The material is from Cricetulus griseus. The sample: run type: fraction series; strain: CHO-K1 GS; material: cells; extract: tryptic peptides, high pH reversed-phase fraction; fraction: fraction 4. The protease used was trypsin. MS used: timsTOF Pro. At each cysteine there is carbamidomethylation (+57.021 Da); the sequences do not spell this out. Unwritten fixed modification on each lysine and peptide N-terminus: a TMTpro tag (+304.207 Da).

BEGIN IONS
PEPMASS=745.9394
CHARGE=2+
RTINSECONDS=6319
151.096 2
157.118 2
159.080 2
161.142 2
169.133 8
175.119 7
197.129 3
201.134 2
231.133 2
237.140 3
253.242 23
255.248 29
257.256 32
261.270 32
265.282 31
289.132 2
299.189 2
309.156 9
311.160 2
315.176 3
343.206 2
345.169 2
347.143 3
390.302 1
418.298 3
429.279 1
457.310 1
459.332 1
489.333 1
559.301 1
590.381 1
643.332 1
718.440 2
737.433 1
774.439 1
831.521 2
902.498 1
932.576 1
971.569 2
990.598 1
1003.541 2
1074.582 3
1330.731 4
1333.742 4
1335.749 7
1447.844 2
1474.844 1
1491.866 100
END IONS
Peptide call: LATQLTGPVMR
P(correct): 90%
Mods: only the fixed ones
Monoisotopic mass: 1489.8611 Da
Matched intensity: 7%
Cleavages seen: 7 of 10
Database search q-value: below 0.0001
Neutral mass: 1489.864 Da
Marked peaks: 175.12 [y1] | 418.30 [b1] | 831.52 [b5] | 718.44 [b4] | 289.13 [y2-NH3] | 971.57 [b7-H2O] | 737.43 [p-NH3++] | 390.30 [a1] | 559.30 [y5] | 932.58 [b6] | 590.38 [b3] | 489.33 [b2]